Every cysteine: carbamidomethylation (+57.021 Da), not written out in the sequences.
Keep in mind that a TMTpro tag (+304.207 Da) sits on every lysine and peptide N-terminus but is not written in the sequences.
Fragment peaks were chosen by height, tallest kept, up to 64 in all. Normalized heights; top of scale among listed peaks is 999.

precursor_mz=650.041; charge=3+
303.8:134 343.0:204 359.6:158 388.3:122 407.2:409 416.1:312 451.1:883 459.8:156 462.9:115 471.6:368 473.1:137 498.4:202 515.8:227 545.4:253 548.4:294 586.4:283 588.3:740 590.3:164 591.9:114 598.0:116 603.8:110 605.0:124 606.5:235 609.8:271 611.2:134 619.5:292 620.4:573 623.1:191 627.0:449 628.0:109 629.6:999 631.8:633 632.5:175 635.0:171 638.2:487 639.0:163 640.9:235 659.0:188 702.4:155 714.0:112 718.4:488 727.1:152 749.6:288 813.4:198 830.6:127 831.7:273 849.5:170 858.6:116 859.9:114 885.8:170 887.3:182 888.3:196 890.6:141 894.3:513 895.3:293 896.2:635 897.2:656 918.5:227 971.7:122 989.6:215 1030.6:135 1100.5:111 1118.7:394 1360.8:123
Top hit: GSVAVLSAEQNHK (almost certain, 99%)
Calculated mass: 1947.1035 Da
Explained intensity: 31%
Bond coverage: 10 of 12
Protein: Genetic suppressor element 1 (GSE1, Q14687)
Position in protein: 1044-1056
Precursor neutral mass: 1947.101 Da
Order not shown by the fragments: G1-V3
Peak annotations:
588.3	y2
702.4	y3
830.6	y4
1030.6	y6
515.8	y6^2+
548.4	b3
619.5	b4
718.4	b5
831.7	b6
918.5	b7
459.8	b7^2+
989.6	b8
1118.7	b9
1360.8	b11
749.6	b12^2+
416.1	y4^2+ or b6^2+
451.1	y1 or b7-H2O^2+

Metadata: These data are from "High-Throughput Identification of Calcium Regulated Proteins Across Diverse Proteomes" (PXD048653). Species: Homo sapiens. The proteins underwent trypsin digestion. Recorded with CID fragmentation (instrument: Orbitrap Eclipse). Fragments were measured at unit resolution, so match them within 0.5 m/z.